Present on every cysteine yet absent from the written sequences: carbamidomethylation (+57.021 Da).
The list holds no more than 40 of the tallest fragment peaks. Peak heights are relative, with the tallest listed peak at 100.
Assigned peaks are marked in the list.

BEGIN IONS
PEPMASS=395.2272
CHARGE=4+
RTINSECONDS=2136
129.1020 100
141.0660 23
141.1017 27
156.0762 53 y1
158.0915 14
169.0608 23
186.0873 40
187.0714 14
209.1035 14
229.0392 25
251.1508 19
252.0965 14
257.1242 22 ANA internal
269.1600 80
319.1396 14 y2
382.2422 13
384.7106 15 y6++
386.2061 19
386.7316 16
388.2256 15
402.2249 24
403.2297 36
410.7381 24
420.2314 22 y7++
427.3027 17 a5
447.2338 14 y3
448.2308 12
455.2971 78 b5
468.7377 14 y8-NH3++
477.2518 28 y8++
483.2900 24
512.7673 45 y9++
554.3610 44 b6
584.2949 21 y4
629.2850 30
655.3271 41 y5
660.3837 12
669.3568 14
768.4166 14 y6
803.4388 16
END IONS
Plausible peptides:
#1 KVVAGVANALAHKYH, probability 99%
Formula: C72H116N22O18
Precursor mass error: -2.6 ppm
Share of listed intensity explained: 41%
Bond coverage: 10 of 14
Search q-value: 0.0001
Observed mass: 1576.880 Da
Residues whose order the peaks leave open: K1-G5

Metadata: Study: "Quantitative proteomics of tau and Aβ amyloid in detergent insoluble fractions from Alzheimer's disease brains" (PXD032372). Sampled organism(s): Homo sapiens. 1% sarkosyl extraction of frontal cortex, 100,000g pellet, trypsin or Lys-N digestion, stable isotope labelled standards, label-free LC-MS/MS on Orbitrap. The protein sample was treated with Lys-N for digestion. Acquisition: HCD on Orbitrap Eclipse.